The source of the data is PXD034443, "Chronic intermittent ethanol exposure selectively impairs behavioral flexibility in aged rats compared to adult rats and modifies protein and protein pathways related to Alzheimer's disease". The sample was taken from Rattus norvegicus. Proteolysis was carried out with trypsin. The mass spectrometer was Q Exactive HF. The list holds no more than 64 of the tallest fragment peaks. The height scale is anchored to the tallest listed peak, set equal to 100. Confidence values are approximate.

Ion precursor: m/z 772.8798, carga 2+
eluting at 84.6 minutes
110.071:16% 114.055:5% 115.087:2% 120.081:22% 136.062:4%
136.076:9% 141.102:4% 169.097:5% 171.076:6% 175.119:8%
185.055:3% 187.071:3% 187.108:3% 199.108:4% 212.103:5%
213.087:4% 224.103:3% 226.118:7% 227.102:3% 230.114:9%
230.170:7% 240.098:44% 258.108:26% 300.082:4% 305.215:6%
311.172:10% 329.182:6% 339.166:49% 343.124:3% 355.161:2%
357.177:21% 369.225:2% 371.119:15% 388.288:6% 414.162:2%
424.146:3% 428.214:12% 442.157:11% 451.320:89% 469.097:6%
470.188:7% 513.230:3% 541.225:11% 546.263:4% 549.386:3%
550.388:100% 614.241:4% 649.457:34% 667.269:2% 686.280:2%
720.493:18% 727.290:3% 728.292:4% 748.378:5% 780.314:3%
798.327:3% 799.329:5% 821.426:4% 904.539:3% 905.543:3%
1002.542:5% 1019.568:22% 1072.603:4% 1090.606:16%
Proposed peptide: [Acetyl]-AGSVADS[Phospho]DAVVK[TMTpro] 99%
Explained intensity: 69%
Bond coverage: 9 of 11
Organism: Rattus norvegicus
Residues the ladder does not order: D6-D8
Matched peaks:
| m/z | ion |
|---|---|
| 114.055 | b1+ |
| 169.097 | internal SV-H2O |
| 171.076 | b2+ |
| 187.071 | internal AD |
| 187.108 | internal SV |
| 230.114 | a3+ |
| 240.098 | b3-H2O+ |
| 258.108 | b3+ |
| 305.215 | whole tag |
| 329.182 | a4+ |
| 339.166 | b4-H2O+ |
| 357.177 | b4+ |
| 428.214 | b5+ |
| 451.320 | y1+ |
| 469.097 | internal ADS[Phospho]D |
| 550.388 | y2+ |
| 649.457 | y3+ |
| 720.493 | y4+ |
| 727.290 | b8-H3PO4+ |
| 798.327 | b9-H3PO4+ |
| 904.539 | y6-H3PO4+ |
| 905.543 | y6-H3PO4+ 13C |
| 1019.568 | y7-H3PO4+ |
| 1090.606 | y8-H3PO4+ |